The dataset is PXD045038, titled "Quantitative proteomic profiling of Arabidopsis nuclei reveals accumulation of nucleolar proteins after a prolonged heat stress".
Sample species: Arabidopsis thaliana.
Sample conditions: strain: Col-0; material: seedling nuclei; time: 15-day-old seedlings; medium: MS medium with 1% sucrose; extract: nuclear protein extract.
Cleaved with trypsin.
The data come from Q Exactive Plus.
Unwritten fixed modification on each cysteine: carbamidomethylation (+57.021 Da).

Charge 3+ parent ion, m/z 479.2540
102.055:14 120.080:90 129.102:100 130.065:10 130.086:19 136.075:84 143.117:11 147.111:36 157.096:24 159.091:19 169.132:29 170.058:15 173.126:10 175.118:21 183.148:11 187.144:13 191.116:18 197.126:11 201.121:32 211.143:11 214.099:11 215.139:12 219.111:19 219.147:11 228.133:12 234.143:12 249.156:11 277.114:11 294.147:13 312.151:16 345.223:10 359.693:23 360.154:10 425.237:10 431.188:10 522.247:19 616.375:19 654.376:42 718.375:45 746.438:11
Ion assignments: 147.111 y1 +K | 294.147 y2 +M(+15.99) | 359.693 y6++ | 157.096 b2 +GV | 228.133 b3 +A | 718.375 b7 | 130.086 y1-NH3 | 654.376 y6-CH4SO | 129.102 a2 | 425.237 internal IPVD | 102.055 E immonium | 120.080 F immonium
Shortlist:
- GVAFETIPVDLM(+15.99)K (confidence 0.90)
Modifications: oxidation on M12
Precursor error: -1.9 ppm
Explained intensity: 47%
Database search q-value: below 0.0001
Neutral mass: 1434.740 Da